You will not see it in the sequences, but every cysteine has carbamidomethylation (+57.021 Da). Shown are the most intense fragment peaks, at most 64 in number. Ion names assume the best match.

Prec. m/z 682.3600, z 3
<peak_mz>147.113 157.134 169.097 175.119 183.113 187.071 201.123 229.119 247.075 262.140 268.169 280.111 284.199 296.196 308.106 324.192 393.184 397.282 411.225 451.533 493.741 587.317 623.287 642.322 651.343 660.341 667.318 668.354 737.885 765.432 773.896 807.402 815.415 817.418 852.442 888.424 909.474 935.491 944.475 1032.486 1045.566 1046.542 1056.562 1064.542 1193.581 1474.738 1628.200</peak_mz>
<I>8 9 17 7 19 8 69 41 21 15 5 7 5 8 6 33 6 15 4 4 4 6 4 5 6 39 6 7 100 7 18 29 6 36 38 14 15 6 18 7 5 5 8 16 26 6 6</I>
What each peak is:
147.113	y1 +K
262.140	y2 +D
393.184	y3 +M
660.341	y6 +PGL
807.402	y7 +F
935.491	y8 +K
1064.542	y9 +E
1193.581	y10 +E
1474.738	y13 +PAI
737.885	y13 2+
852.442	y16 2+ +ASA
229.119	b2 +EV
668.354	b7
642.322	y6-H2O
1046.542	y9-H2O
324.192	b3-H2O
201.123	a2
169.097	AP internal
247.075	MD internal
284.199	VIA internal
411.225	PAIE internal
Plausible peptides: {"EVIASAPAIEEKFPGLMDK": "high"}
Modified residues: none | Explained intensity: 66% | Backbone bonds with an ion: 12 of 18 | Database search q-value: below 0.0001 | Source protein: NADH dehydrogenase [ubiquinone] 1 beta subcomplex subunit 6 (ndub-6, Q23597) | Position in protein: 161-179 | Order taken from the database: E1-V2, A4-A6, A8-I9, P14-L16

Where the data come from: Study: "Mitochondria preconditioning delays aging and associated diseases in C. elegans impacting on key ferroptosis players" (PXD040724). The sample derives from Caenorhabditis elegans. Conditions of this sample: material: whole worms; extract: tryptic digest of worm lysate. Digestion was done with trypsin. These spectra were measured on Q Exactive.